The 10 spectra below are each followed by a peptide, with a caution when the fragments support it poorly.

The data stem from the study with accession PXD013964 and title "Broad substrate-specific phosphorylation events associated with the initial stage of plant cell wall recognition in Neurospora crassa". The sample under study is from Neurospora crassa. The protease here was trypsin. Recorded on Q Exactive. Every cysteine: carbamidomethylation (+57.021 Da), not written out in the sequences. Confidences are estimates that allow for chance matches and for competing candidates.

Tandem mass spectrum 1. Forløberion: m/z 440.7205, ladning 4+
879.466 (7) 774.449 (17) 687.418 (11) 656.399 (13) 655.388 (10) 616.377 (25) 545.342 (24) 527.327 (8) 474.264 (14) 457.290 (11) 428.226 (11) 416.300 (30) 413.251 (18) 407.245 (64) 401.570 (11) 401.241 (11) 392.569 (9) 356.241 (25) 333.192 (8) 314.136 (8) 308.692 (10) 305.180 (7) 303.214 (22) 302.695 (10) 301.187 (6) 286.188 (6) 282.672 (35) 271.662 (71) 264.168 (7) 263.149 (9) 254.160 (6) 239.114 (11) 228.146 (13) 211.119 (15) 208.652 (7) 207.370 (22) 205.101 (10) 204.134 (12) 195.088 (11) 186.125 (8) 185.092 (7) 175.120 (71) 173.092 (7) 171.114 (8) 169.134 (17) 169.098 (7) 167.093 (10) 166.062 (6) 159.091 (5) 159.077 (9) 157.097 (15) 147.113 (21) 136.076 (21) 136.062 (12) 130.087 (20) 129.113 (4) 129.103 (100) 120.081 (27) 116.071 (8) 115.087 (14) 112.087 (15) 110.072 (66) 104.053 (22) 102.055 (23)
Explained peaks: 147.113 (y1), 303.214 (y2), 416.300 (y3), 208.652 (y3++), 616.377 (y5), 308.692 (y5++), 129.103 (y1-H2O), 130.087 (y1-NH3), 286.188 (y2-NH3), 102.055 (immonium E), 112.087 (immonium R-NH3), 129.113 (immonium R), 136.076 (immonium Y)
First choice: IQT[Phospho]YEGTTAVEALRK
Probability correct: 0.25
Other possibilities: IQTY[Phospho]EGTTAVEALRK 0.10; IQTYEGT[Phospho]TAVEALRK 0.05; something unlisted 0.60

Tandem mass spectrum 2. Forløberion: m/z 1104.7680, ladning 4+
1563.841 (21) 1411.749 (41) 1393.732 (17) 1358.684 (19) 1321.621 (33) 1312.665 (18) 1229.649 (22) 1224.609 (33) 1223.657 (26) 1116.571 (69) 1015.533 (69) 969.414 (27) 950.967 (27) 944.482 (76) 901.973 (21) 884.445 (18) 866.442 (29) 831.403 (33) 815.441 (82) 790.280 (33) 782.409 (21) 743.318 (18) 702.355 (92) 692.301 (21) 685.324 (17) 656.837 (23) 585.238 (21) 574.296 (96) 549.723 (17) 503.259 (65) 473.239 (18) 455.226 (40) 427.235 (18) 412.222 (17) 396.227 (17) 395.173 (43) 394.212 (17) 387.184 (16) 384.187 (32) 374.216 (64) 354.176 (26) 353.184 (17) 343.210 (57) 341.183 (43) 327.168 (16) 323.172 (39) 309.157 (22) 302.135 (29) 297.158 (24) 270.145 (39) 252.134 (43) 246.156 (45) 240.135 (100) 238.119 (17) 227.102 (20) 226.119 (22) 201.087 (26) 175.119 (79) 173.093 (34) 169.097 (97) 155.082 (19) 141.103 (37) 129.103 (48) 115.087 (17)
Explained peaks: -
First choice: no peptide assigned

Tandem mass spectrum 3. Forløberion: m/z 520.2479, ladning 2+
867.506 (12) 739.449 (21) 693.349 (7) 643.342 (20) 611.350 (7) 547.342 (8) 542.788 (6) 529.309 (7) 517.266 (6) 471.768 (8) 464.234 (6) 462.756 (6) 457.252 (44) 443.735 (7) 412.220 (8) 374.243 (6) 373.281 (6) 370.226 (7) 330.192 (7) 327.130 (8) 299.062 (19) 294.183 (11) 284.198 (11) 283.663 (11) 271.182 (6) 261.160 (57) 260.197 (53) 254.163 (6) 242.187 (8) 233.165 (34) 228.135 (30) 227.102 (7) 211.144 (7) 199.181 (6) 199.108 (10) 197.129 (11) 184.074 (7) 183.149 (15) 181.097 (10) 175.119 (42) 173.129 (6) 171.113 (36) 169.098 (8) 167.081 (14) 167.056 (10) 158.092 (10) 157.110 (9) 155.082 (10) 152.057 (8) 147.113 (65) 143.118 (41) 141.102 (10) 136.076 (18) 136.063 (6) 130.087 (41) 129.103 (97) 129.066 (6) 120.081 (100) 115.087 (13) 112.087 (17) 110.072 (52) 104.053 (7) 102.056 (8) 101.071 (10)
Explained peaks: -
First choice: unassigned

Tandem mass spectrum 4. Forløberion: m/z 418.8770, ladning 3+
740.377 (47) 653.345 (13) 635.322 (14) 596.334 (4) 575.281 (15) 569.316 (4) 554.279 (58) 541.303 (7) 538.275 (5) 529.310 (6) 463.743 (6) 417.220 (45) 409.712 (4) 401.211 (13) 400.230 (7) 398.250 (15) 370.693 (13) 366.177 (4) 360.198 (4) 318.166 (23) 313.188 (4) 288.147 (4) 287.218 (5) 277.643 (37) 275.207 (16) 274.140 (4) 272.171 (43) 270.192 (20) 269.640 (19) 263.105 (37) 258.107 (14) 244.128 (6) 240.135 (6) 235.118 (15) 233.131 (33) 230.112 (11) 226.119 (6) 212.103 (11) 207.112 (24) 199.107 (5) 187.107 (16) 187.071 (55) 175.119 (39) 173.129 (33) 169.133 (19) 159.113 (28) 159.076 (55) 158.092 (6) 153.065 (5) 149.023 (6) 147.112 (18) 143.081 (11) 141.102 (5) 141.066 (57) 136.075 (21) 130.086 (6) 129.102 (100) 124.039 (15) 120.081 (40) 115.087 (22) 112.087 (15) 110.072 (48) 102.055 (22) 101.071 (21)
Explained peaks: -
First choice: unassigned

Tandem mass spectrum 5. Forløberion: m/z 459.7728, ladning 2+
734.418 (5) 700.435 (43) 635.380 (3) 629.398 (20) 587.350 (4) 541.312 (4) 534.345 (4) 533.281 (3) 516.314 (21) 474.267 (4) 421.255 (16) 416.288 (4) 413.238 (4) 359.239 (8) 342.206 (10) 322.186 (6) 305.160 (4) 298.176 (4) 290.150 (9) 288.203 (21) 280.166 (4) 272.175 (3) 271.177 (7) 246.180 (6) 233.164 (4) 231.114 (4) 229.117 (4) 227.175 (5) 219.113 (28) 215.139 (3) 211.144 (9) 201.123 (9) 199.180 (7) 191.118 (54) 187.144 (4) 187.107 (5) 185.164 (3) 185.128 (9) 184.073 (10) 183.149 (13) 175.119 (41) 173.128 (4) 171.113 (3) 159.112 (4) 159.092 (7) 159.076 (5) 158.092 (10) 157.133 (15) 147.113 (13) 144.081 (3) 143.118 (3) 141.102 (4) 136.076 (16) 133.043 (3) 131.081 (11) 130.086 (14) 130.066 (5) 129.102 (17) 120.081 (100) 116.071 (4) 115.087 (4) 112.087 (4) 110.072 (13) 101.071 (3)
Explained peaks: 175.119 (y1), 288.203 (y2), 474.267 (y4), 587.350 (y5), 734.418 (y6), 185.128 (b2), 516.314 (b5), 158.092 (y1-NH3), 271.177 (y2-NH3), 157.133 (a2), 413.238 (int LADL), 112.087 (immonium R-NH3), 120.081 (immonium F)
First choice: LAFLADLR
Probability correct: 0.80
Other possibilities: something unlisted 0.20

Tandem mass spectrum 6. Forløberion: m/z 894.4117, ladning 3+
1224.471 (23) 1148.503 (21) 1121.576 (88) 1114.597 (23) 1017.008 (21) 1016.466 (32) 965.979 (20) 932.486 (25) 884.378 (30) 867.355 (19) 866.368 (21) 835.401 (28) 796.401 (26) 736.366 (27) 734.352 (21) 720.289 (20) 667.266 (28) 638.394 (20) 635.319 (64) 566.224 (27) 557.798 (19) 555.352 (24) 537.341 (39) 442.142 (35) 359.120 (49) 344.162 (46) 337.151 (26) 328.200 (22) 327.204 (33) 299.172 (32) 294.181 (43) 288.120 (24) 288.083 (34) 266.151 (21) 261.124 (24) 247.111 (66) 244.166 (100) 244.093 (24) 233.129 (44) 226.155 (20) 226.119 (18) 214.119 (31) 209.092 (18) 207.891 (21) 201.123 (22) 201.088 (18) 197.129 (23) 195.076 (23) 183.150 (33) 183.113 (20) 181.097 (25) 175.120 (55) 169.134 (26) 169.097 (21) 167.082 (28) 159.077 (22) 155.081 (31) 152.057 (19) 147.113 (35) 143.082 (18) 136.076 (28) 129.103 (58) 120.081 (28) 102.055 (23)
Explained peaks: 147.113 (y1), 244.166 (y2), 555.352 (y5), 129.103 (y1-H2O), 226.155 (y2-H2O), 327.204 (y3-H2O), 537.341 (y5-H2O), 159.077 (a2), 102.055 (immonium E)
First choice: DARGHNETDSSSDADPITEQLPTPK
Probability correct: 0.45
Other possibilities: GVGAAM[Oxidation]IRTGFGS[Phospho]S[Phospho]VQLPTYFFAK 0.05; something unlisted 0.50

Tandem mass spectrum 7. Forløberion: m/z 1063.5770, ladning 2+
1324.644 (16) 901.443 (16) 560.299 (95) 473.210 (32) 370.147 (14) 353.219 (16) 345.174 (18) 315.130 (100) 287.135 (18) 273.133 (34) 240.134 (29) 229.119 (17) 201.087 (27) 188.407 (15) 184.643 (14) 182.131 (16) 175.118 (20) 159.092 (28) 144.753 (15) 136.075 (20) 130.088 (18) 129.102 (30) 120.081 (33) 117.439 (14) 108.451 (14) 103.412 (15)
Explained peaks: -
First choice: unknown

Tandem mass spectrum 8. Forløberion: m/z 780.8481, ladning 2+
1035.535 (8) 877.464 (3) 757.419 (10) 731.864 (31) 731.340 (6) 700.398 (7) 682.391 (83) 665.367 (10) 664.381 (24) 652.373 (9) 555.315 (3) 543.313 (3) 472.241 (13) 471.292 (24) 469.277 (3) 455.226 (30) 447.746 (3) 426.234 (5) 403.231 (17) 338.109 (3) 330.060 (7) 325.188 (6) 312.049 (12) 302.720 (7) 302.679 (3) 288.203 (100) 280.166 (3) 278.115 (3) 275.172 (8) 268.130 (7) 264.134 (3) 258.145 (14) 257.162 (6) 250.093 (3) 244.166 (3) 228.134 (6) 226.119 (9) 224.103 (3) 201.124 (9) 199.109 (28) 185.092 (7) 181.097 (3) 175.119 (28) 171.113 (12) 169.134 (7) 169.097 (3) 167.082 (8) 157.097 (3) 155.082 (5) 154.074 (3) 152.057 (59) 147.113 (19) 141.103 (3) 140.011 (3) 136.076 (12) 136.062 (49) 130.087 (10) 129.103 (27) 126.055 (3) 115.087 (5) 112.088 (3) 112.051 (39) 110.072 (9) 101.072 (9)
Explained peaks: -
First choice: no peptide assigned

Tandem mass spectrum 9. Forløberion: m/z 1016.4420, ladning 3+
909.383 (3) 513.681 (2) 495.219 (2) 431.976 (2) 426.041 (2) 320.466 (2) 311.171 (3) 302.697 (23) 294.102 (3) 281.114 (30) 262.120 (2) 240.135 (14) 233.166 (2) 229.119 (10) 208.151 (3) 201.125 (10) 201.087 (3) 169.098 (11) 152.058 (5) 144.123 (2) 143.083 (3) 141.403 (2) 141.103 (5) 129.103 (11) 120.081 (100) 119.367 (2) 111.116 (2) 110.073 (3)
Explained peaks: -
First choice: no peptide assigned

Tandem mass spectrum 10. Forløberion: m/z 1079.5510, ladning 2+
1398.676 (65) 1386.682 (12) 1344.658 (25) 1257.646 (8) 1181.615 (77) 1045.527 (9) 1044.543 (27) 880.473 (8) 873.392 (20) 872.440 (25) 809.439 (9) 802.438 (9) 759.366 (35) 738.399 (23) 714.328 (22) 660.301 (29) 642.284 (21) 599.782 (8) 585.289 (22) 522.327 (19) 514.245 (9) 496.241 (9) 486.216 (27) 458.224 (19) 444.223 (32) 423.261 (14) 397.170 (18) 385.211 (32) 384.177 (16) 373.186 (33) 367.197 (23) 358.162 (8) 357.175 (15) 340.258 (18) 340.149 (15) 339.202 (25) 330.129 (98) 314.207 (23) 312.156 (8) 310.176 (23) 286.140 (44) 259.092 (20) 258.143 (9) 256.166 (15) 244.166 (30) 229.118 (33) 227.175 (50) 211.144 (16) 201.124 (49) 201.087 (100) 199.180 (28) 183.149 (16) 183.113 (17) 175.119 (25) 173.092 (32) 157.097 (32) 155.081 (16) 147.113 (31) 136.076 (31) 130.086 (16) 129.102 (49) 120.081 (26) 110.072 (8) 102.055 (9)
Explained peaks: -
First choice: unknown